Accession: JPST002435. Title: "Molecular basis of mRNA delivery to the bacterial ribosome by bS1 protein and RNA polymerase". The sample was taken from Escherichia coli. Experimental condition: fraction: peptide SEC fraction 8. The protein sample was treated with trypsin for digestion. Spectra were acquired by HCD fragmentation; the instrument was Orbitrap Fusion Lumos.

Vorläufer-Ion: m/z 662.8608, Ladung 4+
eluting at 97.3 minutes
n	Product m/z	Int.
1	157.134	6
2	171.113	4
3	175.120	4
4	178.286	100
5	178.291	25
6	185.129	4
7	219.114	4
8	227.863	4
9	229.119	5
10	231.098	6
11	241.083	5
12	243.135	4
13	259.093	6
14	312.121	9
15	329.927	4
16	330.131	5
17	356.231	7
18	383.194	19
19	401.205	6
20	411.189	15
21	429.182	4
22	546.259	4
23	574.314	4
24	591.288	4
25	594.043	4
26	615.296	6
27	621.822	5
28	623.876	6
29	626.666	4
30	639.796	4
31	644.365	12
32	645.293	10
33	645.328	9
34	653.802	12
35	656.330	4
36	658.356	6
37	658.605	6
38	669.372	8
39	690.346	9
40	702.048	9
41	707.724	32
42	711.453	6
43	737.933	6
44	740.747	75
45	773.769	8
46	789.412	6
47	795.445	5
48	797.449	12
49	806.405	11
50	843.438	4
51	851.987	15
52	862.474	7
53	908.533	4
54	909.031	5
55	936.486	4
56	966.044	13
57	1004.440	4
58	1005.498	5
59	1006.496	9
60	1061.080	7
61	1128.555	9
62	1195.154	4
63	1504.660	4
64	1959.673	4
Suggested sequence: EEAVVW(kyn)DILDEVIREHPVLLNR
Certainty: 90%
Elemental formula: C118H190N32O37
Mass error: +6.5 ppm
Explained intensity: 45%
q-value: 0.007
Order not fixed by the main ion series: E11-V12, I13-H16, P17-N21
Matched peaks:
- y18+++, 740.747
- y17+++, 707.724
- y14++, 851.987
- b4-H2O, 411.189
- y16++, 966.044
- y20+++, 797.449
- y16+++, 644.365
- b3-H2O, 312.121
- y19+++, 773.769
- y6++, 356.231
- y17++, 1061.080
- y10++, 623.876
- precursor-H2O++++, 658.356
- b2, 259.093
- precursor-NH3++++, 658.605
- a2, 231.098
- y12++, 737.933
- y6, 711.453
- y15++ isotope, 909.031
- y13++, 795.445
- b3, 330.131
- internal DI, 229.119
- b2-H2O, 241.083
- y1, 175.120
- y15++, 908.533
- internal AV, 171.113